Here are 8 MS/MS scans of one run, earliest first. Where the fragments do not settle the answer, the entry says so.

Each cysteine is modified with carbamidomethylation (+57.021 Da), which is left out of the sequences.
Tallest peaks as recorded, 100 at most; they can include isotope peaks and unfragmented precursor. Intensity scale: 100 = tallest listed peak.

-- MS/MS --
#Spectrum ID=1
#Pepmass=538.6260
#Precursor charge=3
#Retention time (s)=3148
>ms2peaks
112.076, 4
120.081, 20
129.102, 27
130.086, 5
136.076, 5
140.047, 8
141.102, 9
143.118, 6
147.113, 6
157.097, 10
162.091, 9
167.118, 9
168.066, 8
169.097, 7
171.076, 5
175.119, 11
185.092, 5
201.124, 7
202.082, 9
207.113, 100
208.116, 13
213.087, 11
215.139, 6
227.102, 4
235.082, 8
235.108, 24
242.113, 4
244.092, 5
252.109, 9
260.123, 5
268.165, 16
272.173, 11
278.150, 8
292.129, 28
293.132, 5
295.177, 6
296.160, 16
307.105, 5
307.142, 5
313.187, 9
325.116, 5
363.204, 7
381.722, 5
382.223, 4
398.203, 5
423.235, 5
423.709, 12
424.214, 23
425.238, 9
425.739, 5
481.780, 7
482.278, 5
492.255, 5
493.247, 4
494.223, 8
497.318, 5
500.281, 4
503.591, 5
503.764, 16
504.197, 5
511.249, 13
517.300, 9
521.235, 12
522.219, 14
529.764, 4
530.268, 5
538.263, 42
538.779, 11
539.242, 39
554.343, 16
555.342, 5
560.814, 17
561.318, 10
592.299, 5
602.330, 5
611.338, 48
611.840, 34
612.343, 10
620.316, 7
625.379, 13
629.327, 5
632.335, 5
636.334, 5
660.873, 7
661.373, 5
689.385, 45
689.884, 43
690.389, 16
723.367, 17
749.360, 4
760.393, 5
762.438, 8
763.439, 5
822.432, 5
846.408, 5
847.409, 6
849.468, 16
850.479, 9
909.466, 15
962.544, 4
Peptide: SFGVTSAISHAGPKPR selected as M+2
Confidence in the match: high, 99%
Lower-ranked matches: none
Intensity explained: 55%; Neutral mass: 1612.856 Da (M+2 peak)
Annotated peaks: {"120.081": "imm(F)", "129.102": "int. GV-CO", "157.097": "int. GV", "175.119": "y1+", "201.124": "int. VT", "207.113": "a2+", "208.116": "a2+ M+1", "235.108": "b2+", "242.113": "int. TSA-H2O", "260.123": "int. TSA", "272.173": "y2+", "292.129": "b3+", "293.132": "b3+ M+1", "381.722": "y7++", "382.223": "y7++ M+1", "425.238": "y8++", "425.739": "y8++ M+1", "481.780": "y9++", "482.278": "y9++ M+1", "497.318": "y4+", "517.300": "y10++", "529.764": "b11++", "530.268": "b11++ M+1", "554.343": "y5+", "555.342": "y5+ M+1", "560.814": "y11++", "561.318": "y11++ M+1", "602.330": "y12-H2O++", "611.338": "y12++", "611.840": "y12++ M+1", "612.343": "y12++ M+2", "625.379": "y6+", "660.873": "y13++", "661.373": "y13++ M+1", "689.385": "y14++", "689.884": "y14++ M+1", "690.389": "y14++ M+2", "762.438": "y7+", "763.439": "y7+ M+1", "849.468": "y8+", "850.479": "y8+ M+1", "962.544": "y9+"}

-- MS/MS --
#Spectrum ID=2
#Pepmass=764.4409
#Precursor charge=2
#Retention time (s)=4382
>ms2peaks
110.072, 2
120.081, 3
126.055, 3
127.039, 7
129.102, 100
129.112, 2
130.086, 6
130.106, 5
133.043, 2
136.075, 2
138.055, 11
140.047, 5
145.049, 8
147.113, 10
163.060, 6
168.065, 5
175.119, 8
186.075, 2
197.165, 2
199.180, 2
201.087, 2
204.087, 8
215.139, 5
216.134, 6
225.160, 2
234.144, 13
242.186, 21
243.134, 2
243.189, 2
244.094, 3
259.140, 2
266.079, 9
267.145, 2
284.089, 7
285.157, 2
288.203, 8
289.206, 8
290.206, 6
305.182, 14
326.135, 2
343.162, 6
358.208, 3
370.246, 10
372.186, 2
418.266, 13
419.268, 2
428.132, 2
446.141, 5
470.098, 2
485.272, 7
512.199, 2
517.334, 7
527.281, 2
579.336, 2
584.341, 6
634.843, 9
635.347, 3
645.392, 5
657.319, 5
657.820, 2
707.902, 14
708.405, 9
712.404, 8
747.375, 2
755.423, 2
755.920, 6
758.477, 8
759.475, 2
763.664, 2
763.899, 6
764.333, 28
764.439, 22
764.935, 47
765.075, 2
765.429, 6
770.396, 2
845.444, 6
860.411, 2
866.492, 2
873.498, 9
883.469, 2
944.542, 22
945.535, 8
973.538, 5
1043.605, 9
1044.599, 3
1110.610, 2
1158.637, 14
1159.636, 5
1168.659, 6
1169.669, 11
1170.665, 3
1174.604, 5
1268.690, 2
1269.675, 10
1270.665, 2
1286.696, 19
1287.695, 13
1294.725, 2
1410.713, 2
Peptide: LKQDVADLQVLASK
Confidence in the match: medium, 75%
Lower-ranked matches: none
Neutral mass: 1526.867 Da
Annotated peaks: {"129.102": "y1-H2O+", "130.086": "y1-NH3+", "130.106": "y1-H2O+ M+1", "147.113": "y1+", "216.134": "y2-H2O+", "225.160": "b2-NH3+", "234.144": "y2+", "242.186": "b2+", "243.189": "b2+ M+1", "244.094": "int. QD", "305.182": "y3+", "343.162": "int. QDV", "370.246": "b3+", "372.186": "int. KQD", "418.266": "y4+", "419.268": "y4+ M+1", "485.272": "b4+", "517.334": "y5+", "584.341": "b5+", "634.843": "y12-H2O++", "635.347": "y12-H2O++ M+1", "645.392": "y6+", "707.902": "y13++", "708.405": "y13++ M+1", "755.920": "precursor-NH3++", "758.477": "y7+", "759.475": "y7+ M+1", "764.439": "precursor++", "770.396": "b7+", "873.498": "y8+", "944.542": "y9+", "1043.605": "y10+", "1110.610": "b10+", "1158.637": "y11+", "1159.636": "y11+ M+1", "1268.690": "y12-H2O+", "1269.675": "y12-NH3+", "1286.696": "y12+", "1287.695": "y12+ M+1", "1294.725": "b12+"}

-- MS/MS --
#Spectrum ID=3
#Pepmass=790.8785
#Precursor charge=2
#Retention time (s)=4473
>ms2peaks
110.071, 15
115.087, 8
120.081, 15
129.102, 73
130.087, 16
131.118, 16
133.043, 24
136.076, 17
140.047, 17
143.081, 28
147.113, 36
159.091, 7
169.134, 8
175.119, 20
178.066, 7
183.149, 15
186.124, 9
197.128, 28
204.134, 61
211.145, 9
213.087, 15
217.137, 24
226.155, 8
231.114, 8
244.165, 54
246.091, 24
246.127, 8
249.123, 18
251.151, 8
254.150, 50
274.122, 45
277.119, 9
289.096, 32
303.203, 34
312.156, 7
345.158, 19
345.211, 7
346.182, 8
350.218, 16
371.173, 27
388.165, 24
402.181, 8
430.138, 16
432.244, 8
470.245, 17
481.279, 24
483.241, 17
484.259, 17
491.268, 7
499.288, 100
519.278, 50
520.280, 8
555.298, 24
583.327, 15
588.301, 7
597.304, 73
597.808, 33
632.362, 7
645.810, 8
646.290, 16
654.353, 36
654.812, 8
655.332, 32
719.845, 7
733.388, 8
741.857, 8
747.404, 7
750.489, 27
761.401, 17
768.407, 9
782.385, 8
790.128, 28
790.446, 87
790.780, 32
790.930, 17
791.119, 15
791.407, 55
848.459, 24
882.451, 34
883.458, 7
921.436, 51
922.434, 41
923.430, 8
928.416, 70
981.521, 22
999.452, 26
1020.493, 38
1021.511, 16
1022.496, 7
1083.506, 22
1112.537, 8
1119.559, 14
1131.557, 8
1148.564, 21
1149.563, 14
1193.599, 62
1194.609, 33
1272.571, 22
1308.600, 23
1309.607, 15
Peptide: GTLCQVCEISEVGK selected as M+1
Confidence in the match: high, 99%
Lower-ranked matches: none
Intensity explained: 30%; Protein's organism: Nematostella vectensis; Neutral mass: 1579.742 Da (M+1 peak)
Annotated peaks: {"129.102": "y1-H2O+", "130.087": "y1-NH3+", "133.043": "imm(C(cam))", "147.113": "y1+", "186.124": "y2-H2O+", "204.134": "y2+", "244.165": "a3+", "254.150": "b3-H2O+", "303.203": "y3+", "388.165": "int. CQV", "402.181": "int. LCQ", "432.244": "y4+", "519.278": "y5+", "520.280": "y5+ M+1", "632.362": "y6+", "646.290": "y11-NH3++", "761.401": "y7+", "921.436": "y8+", "922.434": "y8+ M+1", "923.430": "y8+ M+2", "1020.493": "y9+", "1148.564": "y10+", "1149.563": "y10+ M+1", "1308.600": "y11+", "1309.607": "y11+ M+1"}

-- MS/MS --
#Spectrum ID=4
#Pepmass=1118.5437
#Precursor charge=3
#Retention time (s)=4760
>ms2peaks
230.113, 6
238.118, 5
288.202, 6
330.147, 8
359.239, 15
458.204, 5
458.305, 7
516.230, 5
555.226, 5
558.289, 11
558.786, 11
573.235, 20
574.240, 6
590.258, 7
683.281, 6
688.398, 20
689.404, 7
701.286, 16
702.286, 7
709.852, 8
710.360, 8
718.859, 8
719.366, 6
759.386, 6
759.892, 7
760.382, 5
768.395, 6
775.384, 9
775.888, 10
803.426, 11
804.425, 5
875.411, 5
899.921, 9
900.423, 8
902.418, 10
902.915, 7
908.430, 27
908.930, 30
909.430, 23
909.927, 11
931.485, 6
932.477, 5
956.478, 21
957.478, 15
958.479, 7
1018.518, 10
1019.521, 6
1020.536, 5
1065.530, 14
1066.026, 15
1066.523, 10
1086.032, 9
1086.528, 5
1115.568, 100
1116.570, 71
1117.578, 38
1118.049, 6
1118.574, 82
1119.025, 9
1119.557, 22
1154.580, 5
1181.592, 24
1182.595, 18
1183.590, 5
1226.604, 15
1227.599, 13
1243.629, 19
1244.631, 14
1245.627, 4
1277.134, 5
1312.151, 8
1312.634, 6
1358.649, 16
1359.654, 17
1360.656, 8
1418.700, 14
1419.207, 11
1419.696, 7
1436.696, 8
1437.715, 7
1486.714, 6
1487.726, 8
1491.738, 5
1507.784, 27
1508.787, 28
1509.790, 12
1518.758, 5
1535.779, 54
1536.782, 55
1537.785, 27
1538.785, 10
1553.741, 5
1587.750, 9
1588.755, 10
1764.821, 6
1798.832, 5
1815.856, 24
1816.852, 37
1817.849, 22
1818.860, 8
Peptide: LGDTEGGVARPQPGTVPMTQDQPSQDTEVALR selected as M+3
Confidence in the match: medium, 65%
Lower-ranked matches: LGDTEGGVARPQPGTVPMTQ(+0.98)DQPSQDTEVALR selected as M+2 - very low, 35%
Protein's organism: Nematostella vectensis; Neutral mass: 3352.609 Da (M+3 peak)
Annotated peaks (top candidate): {"230.113": "int. TQ", "288.202": "y2+", "330.147": "int. PMT", "359.239": "y3+", "458.204": "int. PMTQ", "458.305": "y4+", "516.230": "b5+", "558.289": "y10++", "558.786": "y10++ M+1", "573.235": "int. PMTQD", "574.240": "int. PMTQD M+1", "688.398": "y6+", "689.404": "y6+ M+1", "701.286": "int. PMTQDQ", "702.286": "int. PMTQDQ M+1", "709.852": "b15-H2O++", "718.859": "b15++", "719.366": "b15++ M+1", "759.386": "b16-H2O++", "759.892": "b16-H2O++ M+1", "768.395": "b16++", "803.426": "y7+", "804.425": "y7+ M+1", "899.921": "y16-NH3++", "900.423": "y16-NH3++ M+1", "908.430": "y16++", "908.930": "y16++ M+1", "909.430": "y16++ M+2", "909.927": "y16++ M+3", "931.485": "y8+", "956.478": "b10+", "957.478": "b10+ M+1", "958.479": "b10+ M+2", "1018.518": "y9+", "1019.521": "y9+ M+1", "1115.568": "y10+", "1116.570": "y10+ M+1", "1117.578": "y10+ M+2", "1118.574": "y10+ M+3", "1181.592": "b12+", "1182.595": "b12+ M+1", "1183.590": "b12+ M+2", "1226.604": "y11-NH3+", "1227.599": "y11-NH3+ M+1", "1243.629": "y11+", "1244.631": "y11+ M+1", "1245.627": "y11+ M+2", "1358.649": "y12+", "1359.654": "y12+ M+1", "1360.656": "y12+ M+2", "1418.700": "b15-H2O+", "1419.696": "b15-H2O+ M+1", "1436.696": "b15+", "1486.714": "y13+", "1487.726": "y13+ M+1", "1507.784": "a16+", "1508.787": "a16+ M+1", "1509.790": "a16+ M+2", "1518.758": "b16-NH3+", "1535.779": "b16+", "1536.782": "b16+ M+1", "1537.785": "b16+ M+2", "1538.785": "b16+ M+3", "1587.750": "y14+", "1588.755": "b31++", "1798.832": "y16-NH3+", "1815.856": "y16+", "1816.852": "y16+ M+1", "1817.849": "y16+ M+2", "1818.860": "y16+ M+3"}

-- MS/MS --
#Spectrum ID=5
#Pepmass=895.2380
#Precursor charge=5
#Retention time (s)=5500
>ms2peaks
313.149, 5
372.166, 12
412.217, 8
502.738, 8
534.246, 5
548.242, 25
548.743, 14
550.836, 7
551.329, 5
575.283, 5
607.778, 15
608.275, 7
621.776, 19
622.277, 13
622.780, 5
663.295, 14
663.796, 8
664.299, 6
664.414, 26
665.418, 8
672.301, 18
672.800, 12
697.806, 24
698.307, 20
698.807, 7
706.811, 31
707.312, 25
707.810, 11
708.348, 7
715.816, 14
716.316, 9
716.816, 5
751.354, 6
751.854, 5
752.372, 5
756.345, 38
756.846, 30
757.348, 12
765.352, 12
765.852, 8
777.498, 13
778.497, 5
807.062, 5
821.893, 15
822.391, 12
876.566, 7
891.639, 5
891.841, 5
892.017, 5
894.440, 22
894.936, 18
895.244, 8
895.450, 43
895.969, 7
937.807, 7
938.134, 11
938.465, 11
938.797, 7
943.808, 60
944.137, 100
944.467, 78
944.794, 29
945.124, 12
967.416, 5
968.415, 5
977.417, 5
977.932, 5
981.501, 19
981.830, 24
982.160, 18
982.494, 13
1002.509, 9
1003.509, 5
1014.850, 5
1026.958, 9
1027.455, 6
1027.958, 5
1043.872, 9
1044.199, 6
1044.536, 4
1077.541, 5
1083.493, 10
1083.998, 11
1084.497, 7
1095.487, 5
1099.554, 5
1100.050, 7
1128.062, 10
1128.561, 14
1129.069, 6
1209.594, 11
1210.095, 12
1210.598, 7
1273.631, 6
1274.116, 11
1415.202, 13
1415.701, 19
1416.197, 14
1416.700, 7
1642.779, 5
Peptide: AYHIQHGCQFTSVIPTNVYGPHDNYNLEDSHVIPGLIHK selected as M+1
Confidence in the match: fairly high, 95%
Lower-ranked matches: none
Intensity explained: 71%; Protein's organism: Nematostella vectensis; Neutral mass: 4471.154 Da (M+1 peak)
Annotated peaks: {"313.149": "int. PTN", "372.166": "b3+", "412.217": "int. PTNV", "548.242": "b9++", "548.743": "b9++ M+1", "550.836": "y10++", "575.283": "int. PTNVY", "621.776": "b10++", "622.277": "b10++ M+1", "622.780": "b10++ M+2", "663.295": "b11-H2O++", "663.796": "b11-H2O++ M+1", "664.299": "b11-H2O++ M+2", "664.414": "y6+", "665.418": "y6+ M+1", "672.301": "b11++", "672.800": "b11++ M+1", "706.811": "b12-H2O++", "707.312": "b12-H2O++ M+1", "707.810": "b12-H2O++ M+2", "715.816": "b12++", "716.316": "b12++ M+1", "716.816": "b12++ M+2", "752.372": "y20+++", "756.345": "b13-H2O++", "756.846": "b13-H2O++ M+1", "757.348": "b13-H2O++ M+2", "765.352": "b13++", "765.852": "b13++ M+1", "777.498": "y7+", "778.497": "y7+ M+1", "821.893": "b14++", "822.391": "b14++ M+1", "876.566": "y8+", "891.639": "precursor-NH3^5", "891.841": "precursor-NH3^5 M+1", "943.808": "y25+++", "944.137": "y25+++ M+1", "944.467": "y25+++ M+2", "944.794": "y25+++ M+3", "967.416": "b8+", "968.415": "b8+ M+1", "981.501": "y26+++", "981.830": "y26+++ M+1", "982.160": "y26+++ M+2", "982.494": "y26+++ M+3", "1095.487": "b9+", "1099.554": "y19++", "1100.050": "y19++ M+1", "1128.062": "y20++", "1128.561": "y20++ M+1", "1129.069": "y20++ M+2", "1209.594": "y21++", "1210.095": "y21++ M+1", "1210.598": "y21++ M+2", "1415.202": "y25++", "1415.701": "y25++ M+1", "1416.197": "y25++ M+2", "1416.700": "y25++ M+3", "1642.779": "b14+"}

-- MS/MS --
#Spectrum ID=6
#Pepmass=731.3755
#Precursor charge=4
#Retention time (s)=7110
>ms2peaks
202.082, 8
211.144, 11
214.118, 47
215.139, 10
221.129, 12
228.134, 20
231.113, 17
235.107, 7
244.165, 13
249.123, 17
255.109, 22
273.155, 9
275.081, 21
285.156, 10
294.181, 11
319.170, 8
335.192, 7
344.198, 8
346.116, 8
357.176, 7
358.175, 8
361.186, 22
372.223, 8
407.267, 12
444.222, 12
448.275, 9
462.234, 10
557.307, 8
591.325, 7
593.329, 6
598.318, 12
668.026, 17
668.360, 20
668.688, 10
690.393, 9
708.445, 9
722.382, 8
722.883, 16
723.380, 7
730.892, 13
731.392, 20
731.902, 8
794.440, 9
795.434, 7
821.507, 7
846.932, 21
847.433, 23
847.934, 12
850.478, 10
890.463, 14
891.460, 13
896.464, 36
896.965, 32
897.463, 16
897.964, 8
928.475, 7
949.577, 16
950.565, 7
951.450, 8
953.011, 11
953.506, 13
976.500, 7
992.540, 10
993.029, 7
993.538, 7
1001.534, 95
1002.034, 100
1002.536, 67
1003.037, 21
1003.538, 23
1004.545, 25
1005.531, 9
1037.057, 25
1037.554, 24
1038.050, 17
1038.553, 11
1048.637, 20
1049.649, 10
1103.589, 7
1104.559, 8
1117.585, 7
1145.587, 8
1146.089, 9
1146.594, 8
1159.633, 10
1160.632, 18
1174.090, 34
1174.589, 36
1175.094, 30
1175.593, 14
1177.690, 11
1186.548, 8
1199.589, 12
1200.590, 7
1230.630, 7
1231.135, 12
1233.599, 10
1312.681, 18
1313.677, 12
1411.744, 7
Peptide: NVFTLGGCAPIVGSHVLSFDKEADLFK selected as M+1
Confidence in the match: high, 99%
Lower-ranked matches: none
Intensity explained: 70%; Protein's organism: Nematostella vectensis; Neutral mass: 2921.473 Da (M+1 peak)
Annotated peaks: {"211.144": "int. PI", "214.118": "b2+", "215.139": "int. TL", "221.129": "int. FT-CO", "228.134": "int. LGG", "231.113": "int. FT-H2O", "235.107": "int. SF", "249.123": "int. FT", "275.081": "int. GGC", "294.181": "y2+", "346.116": "int. GGCA", "361.186": "b3+", "407.267": "y3+", "444.222": "b4-H2O+", "462.234": "b4+", "557.307": "b5-H2O+", "591.325": "int. PIVGSH", "593.329": "y5+", "668.026": "y18+++", "668.360": "y18+++ M+1", "722.382": "y6+", "723.380": "y6+ M+1", "846.932": "y15++", "847.433": "y15++ M+1", "847.934": "y15++ M+2", "850.478": "y7+", "896.464": "y16++", "896.965": "y16++ M+1", "897.463": "y16++ M+2", "897.964": "y16++ M+3", "953.011": "y17++", "953.506": "y17++ M+1", "992.540": "y18-H2O++", "993.029": "y18-NH3++", "993.538": "y18-NH3++ M+1", "1001.534": "y18++", "1002.034": "y18++ M+1", "1002.536": "y18++ M+2", "1003.037": "y18++ M+3", "1037.057": "y19++", "1037.554": "y19++ M+1", "1038.050": "y19++ M+2", "1038.553": "y19++ M+3", "1145.587": "y21++", "1146.089": "y21++ M+1", "1146.594": "y21++ M+2", "1174.090": "y22++", "1174.589": "y22++ M+1", "1175.094": "y22++ M+2", "1175.593": "y22++ M+3", "1199.589": "y10+", "1200.590": "y10+ M+1", "1230.630": "y23++", "1231.135": "y23++ M+1", "1312.681": "y11+", "1313.677": "y11+ M+1", "1411.744": "y12+"}

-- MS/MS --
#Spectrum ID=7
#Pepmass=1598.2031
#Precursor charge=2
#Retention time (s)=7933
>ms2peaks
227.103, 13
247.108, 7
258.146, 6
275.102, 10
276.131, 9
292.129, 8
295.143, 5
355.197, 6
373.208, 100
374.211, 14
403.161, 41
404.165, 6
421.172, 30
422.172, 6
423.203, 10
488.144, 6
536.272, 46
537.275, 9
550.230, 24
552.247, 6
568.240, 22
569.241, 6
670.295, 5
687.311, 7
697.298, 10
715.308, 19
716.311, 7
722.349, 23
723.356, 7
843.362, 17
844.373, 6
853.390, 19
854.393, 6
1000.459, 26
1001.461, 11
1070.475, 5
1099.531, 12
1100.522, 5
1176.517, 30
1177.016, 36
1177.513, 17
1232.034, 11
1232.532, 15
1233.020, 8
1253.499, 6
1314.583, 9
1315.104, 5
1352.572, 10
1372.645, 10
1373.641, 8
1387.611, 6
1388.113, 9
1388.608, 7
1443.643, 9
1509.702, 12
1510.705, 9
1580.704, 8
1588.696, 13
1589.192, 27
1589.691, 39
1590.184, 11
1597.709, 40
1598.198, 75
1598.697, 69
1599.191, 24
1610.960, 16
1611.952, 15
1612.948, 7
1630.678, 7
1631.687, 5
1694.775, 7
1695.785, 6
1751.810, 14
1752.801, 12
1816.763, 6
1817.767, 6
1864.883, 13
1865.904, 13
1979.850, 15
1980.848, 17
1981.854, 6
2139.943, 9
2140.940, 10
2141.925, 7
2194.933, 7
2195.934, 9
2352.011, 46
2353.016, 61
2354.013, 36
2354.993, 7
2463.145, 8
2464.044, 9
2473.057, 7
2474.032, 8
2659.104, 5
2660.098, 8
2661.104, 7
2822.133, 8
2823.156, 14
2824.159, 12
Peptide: EYQFFQPDCDLGGGAHCIVFMWYPEK selected as M+1
Confidence in the match: high, 99%
Lower-ranked matches: none
Intensity explained: 69%; Protein's organism: Nematostella vectensis; Neutral mass: 3194.392 Da (M+1 peak)
Annotated peaks: {"227.103": "int. PE", "258.146": "y2-H2O+", "275.102": "b2-H2O+", "292.129": "int. YQ", "295.143": "int. FF", "355.197": "y3-H2O+", "373.208": "y3+", "374.211": "y3+ M+1", "403.161": "b3-H2O+", "404.165": "b3-H2O+ M+1", "421.172": "b3+", "422.172": "b3+ M+1", "423.203": "int. QFF", "488.144": "int. PDCD", "536.272": "y4+", "537.275": "y4+ M+1", "550.230": "b4-H2O+", "568.240": "b4+", "569.241": "b4+ M+1", "687.311": "a5+", "697.298": "b5-H2O+", "715.308": "b5+", "716.311": "b5+ M+1", "722.349": "y5+", "723.356": "y5+ M+1", "843.362": "b6+", "844.373": "b6+ M+1", "853.390": "y6+", "854.393": "y6+ M+1", "1000.459": "y7+", "1001.461": "y7+ M+1", "1070.475": "y18++", "1099.531": "y8+", "1176.517": "y20++", "1177.016": "y20++ M+1", "1177.513": "y20++ M+2", "1232.034": "y21-NH3++", "1232.532": "y21-NH3++ M+1", "1372.645": "y10+", "1373.641": "y10+ M+1", "1387.611": "y23++", "1388.113": "y23++ M+1", "1388.608": "y23++ M+2", "1509.702": "y11+", "1510.705": "y11+ M+1", "1588.696": "precursor-H2O++", "1589.192": "precursor-H2O++ M+1", "1589.691": "precursor-H2O++ M+2", "1590.184": "precursor-H2O++ M+3", "1694.775": "y14+", "1695.785": "y14+ M+1", "1751.810": "y15+", "1752.801": "y15+ M+1", "1864.883": "y16+", "2139.943": "y18+", "2140.940": "y18+ M+1", "2194.933": "b19+", "2195.934": "b19+ M+1", "2352.011": "y20+", "2353.016": "y20+ M+1", "2354.013": "y20+ M+2", "2473.057": "b21+", "2659.104": "b22+", "2660.098": "b22+ M+1", "2661.104": "b22+ M+2"}

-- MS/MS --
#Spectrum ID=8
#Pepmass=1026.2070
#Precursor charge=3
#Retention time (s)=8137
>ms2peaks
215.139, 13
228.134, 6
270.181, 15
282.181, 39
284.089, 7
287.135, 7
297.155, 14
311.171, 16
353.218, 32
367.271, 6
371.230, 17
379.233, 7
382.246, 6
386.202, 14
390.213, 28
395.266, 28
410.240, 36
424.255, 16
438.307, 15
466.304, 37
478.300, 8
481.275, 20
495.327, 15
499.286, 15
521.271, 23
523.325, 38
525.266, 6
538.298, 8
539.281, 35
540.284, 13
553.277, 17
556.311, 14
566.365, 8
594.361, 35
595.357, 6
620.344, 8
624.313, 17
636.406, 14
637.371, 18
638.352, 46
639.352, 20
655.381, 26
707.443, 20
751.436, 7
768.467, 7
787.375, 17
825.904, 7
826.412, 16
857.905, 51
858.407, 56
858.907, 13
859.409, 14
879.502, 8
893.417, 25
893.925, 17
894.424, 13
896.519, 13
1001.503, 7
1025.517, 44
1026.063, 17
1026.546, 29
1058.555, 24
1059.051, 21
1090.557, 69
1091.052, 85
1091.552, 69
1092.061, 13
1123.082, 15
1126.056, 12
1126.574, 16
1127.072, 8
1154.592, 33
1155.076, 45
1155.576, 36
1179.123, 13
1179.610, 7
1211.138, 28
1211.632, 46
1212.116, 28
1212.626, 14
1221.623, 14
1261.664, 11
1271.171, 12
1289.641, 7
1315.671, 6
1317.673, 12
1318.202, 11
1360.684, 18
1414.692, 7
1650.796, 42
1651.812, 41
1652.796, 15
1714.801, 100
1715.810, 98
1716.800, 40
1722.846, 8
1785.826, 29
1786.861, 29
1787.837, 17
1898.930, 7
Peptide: GVLTANVLGAPALLAPGQFM(+15.99)HTLYAYGWK selected as M+1
Confidence in the match: fairly high, 95%
Lower-ranked matches: GVLTANVLGAPALLAP(+15.99)GQFMHTLYAYGWK selected as M+1 - very low, 5%
Intensity explained: 68%; Neutral mass: 3075.599 Da (M+1 peak)
Annotated peaks (top candidate): {"215.139": "int. LT", "270.181": "b3+", "282.181": "int. PAL", "287.135": "int. TAN", "297.155": "int. GAPA", "353.218": "b4-H2O+", "371.230": "b4+", "386.202": "int. TANV", "390.213": "y3+", "395.266": "int. PALL", "424.255": "b5-H2O+", "466.304": "int. PALLA", "538.298": "b6-H2O+", "539.281": "b6-NH3+", "540.284": "b6-NH3+ M+1", "553.277": "y4+", "556.311": "b6+", "624.313": "y5+", "637.371": "b7-H2O+", "638.352": "b7-NH3+", "639.352": "b7-NH3+ M+1", "655.381": "b7+", "751.436": "b8-NH3+", "768.467": "b8+", "787.375": "y6+", "825.904": "y14-CH4SO++", "826.412": "y14-CH4SO++ M+1", "857.905": "y14++", "858.407": "y14++ M+1", "858.907": "y14++ M+2", "859.409": "y14++ M+3", "879.502": "b10-NH3+", "893.417": "y15++", "893.925": "y15++ M+1", "894.424": "y15++ M+2", "896.519": "b10+", "1001.503": "y8+", "1058.555": "y19-CH4SO++", "1059.051": "y19-CH4SO++ M+1", "1090.557": "y19++", "1091.052": "y19++ M+1", "1091.552": "y19++ M+2", "1092.061": "y19++ M+3", "1126.056": "y20++", "1154.592": "y21++", "1179.123": "y22-CH4SO++", "1211.138": "y22++", "1211.632": "y22++ M+1", "1317.673": "y24++", "1650.796": "y14-CH4SO+", "1651.812": "y14-CH4SO+ M+1", "1714.801": "y14+", "1715.810": "y14+ M+1", "1716.800": "y14+ M+2", "1785.826": "y15+", "1898.930": "y16+"}

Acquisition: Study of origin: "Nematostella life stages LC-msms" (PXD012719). Derived from Nematostella vectensis. The digest was prepared with trypsin. The instrument was Q Exactive, and the fragmentation method was HCD.